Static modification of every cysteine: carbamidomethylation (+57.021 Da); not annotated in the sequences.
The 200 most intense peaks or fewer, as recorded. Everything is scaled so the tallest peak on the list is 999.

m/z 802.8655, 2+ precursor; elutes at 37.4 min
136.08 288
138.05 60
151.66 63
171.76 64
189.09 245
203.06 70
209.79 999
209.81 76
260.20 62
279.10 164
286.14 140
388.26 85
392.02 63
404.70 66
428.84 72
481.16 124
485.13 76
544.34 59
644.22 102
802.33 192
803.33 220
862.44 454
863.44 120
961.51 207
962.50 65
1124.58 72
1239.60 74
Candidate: SDYDYVGTCGVQIK
Confidence: confident
Mods: only the fixed ones
Calculated mass: 1603.7188 Da
Precursor mass error: -1.5 ppm
Intensity explained: 44%
Bond coverage: 8 of 13
Taxon: Dictyostelium discoideum
Order not fixed by the main ion series: S1-D2, G7-C9, G10-V11, I13-K14
Fragment matches: imm Y at 136.08, b2 at 203.06, y2 at 260.20, int. DY at 279.10, y3 at 388.26, b4 at 481.16, y5 at 544.34, b5 at 644.22, y8 at 862.44, y8 iso1 at 863.44, y9 at 961.51, y10 at 1124.58, y11 at 1239.60

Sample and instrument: This sample is of Dictyostelium discoideum origin. The proteins underwent trypsin digestion. Data were collected on Q Exactive.